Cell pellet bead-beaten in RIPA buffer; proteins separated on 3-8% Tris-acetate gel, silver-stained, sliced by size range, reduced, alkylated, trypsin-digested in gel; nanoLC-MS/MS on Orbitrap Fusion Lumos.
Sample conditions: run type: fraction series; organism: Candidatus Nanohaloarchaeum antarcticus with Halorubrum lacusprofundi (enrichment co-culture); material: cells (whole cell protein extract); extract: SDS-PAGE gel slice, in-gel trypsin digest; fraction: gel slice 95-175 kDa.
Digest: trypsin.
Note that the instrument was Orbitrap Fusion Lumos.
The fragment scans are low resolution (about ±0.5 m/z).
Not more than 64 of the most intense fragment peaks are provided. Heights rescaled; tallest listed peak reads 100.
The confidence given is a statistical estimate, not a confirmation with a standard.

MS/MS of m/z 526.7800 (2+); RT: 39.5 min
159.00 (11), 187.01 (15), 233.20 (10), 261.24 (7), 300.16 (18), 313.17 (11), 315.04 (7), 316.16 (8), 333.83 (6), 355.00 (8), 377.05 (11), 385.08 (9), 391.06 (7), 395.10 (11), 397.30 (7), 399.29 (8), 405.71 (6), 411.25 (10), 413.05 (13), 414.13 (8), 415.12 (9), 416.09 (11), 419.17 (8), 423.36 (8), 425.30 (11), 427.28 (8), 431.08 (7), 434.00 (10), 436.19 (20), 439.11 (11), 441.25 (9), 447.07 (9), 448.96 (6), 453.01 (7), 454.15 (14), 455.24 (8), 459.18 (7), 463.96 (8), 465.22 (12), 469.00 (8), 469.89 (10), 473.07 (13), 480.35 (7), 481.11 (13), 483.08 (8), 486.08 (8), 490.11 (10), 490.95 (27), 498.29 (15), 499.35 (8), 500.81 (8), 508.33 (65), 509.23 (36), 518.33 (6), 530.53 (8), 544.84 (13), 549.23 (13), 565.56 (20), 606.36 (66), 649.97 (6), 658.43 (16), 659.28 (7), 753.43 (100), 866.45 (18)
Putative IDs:
  DALFGLFNR (0.99)
Modified residues: none
Error: +0.3 ppm
Cleavages seen: 5 of 8
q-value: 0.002
Observed mass: 1051.545 Da
Identified fragments: 436.19 is y3; 549.23 is y4; 606.36 is y5; 753.43 is y6; 866.45 is y7; 187.01 is b2; 300.16 is b3; 486.08 is b5-H2O; 159.00 is a2; 419.17 is y3-NH3 or a4